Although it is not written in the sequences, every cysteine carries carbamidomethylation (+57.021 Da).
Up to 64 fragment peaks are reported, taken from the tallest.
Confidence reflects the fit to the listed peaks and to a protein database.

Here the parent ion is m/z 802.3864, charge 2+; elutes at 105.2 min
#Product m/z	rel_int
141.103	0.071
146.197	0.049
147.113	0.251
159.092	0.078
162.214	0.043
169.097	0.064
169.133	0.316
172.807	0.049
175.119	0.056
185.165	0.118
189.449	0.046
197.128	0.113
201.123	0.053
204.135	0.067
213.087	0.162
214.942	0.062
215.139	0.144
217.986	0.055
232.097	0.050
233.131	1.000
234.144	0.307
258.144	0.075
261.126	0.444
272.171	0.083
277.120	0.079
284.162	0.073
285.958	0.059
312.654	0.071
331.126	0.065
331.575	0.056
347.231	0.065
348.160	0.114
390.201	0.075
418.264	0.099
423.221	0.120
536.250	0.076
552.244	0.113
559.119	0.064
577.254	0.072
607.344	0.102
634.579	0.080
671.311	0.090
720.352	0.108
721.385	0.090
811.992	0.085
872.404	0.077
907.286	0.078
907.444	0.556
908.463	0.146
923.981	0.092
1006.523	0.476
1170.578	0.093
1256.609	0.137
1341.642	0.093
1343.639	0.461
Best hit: M[Oxidation]ISSYVGENALFEK 99%
Modified residues: oxidation on M1; Formula: C71H110N16O24S; Calculated monoisotopic mass: 1602.7600 Da; Precursor mass error: -1.1 ppm; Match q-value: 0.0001; Neutral mass: 1602.758 Da; Residues whose order the peaks leave open: M1-I2, S4-Y5, G7-E8, A10-L11, F12-E13
Fragment annotation: 147.11 (y1), 197.13 (b2-CH4SO), 201.12 (int. IS), 233.13 (a2), 258.14 (y2-H2O), 261.13 (b2), 348.16 (b3), 390.20 (int. LFE), 423.22 (y3), 607.34 (y5), 720.35 (y13-NH3++), 721.39 (y6), 907.44 (y8), 1006.52 (y9), 1256.61 (y11), 1343.64 (y12)

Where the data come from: Peptides were produced with trypsin as the protease. The technique used to fragment the peptides was HCD.